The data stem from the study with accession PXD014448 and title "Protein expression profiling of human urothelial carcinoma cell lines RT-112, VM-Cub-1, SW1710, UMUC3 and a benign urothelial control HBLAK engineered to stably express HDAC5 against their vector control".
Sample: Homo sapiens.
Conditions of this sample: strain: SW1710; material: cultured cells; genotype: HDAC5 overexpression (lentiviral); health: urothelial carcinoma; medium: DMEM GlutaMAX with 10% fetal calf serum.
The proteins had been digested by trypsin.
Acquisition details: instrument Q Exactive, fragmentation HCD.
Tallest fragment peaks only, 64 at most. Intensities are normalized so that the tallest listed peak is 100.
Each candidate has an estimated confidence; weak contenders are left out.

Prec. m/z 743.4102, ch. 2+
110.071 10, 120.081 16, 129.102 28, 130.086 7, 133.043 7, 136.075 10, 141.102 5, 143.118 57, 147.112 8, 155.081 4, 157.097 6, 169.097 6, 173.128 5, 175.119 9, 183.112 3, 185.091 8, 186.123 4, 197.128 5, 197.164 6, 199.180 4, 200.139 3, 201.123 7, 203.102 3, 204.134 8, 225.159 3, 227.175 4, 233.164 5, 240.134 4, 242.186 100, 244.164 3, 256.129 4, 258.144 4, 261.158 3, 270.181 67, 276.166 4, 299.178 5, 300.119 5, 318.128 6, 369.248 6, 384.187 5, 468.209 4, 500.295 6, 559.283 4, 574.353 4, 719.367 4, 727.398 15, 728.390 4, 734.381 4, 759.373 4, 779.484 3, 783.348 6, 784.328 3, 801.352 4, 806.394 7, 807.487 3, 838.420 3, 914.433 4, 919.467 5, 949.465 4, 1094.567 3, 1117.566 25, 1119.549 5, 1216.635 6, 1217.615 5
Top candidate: (cam)-LVVPASQC(cam)GSLIGK - 0.70
Precursor neutral mass: 1484.806 Da
Identified fragments: a2 = 242.186, b2 = 270.181, a1 = 143.118, y1-H2O = 129.102, y11 = 1117.566, y1 = 147.112, y2 = 204.134, SL internal = 201.123, imm. C(cam) = 133.043, y1-NH3 = 130.086, y12 = 1216.635, b3 = 369.248, PA internal = 169.097, PA-CO internal = 141.102, PASQ internal = 384.187, VP internal = 197.128, SL-CO internal = 173.128, y11++ = 559.283, y9 = 949.465, LI-CO internal = 199.180, PAS internal = 256.129, y6 = 574.353, y2-H2O = 186.123, y7 = 734.381, GSL-H2O internal = 240.134, LI internal = 227.175, GSL internal = 258.144, SL-H2O internal = 183.112